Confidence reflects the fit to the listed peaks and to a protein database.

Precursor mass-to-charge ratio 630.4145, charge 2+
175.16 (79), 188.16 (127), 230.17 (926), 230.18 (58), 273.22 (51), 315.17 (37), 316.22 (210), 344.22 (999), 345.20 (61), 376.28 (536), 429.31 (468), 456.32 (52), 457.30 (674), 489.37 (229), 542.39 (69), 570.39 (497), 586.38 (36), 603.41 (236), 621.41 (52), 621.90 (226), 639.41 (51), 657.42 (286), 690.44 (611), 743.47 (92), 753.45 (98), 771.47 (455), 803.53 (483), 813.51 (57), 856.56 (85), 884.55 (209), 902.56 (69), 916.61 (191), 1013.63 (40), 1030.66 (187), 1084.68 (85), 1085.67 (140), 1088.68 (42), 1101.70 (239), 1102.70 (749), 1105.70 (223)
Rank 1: (+229.16)-NILSNIK(+229.16)
How sure: 0.99
Lower-ranked matches: nothing close
Modifications: a TMT 6/10/11-plex tag on the N-terminus and a TMT 6/10/11-plex tag on K7 | Molecular formula: C51[13C]8H104N12[15N]2O15 | Mass error: +10.3 ppm | Intensity explained: 77% | Order not fixed by the main ion series: none
Peak annotations: 376.28 (y1), 489.37 (y2), 603.41 (y3), 690.44 (y4), 803.53 (y5), 916.61 (y6), 344.22 (b1), 457.30 (b2), 570.39 (b3), 657.42 (b4), 771.47 (b5), 884.55 (b6), 586.38 (y3-17), 639.41 (b4-18), 753.45 (b5-18), 316.22 (a1), 429.31 (a2), 542.39 (a3), 743.47 (a5), 856.56 (a6), 621.41 (precursor-18^2), 621.90 (precursor-17^2), 315.17 (internal LSN), 230.17 (intact tag)

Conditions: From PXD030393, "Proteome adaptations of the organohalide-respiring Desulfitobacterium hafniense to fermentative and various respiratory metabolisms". Species sampled: Desulfitobacterium hafniense DCB-2. Experimental condition: strain: DCB-2; material: cells; extract: OFF-Gel peptide fraction; fraction: 12. Protein digestion was performed with trypsin. Which instrument and fragmentation? Orbitrap Fusion Lumos and HCD.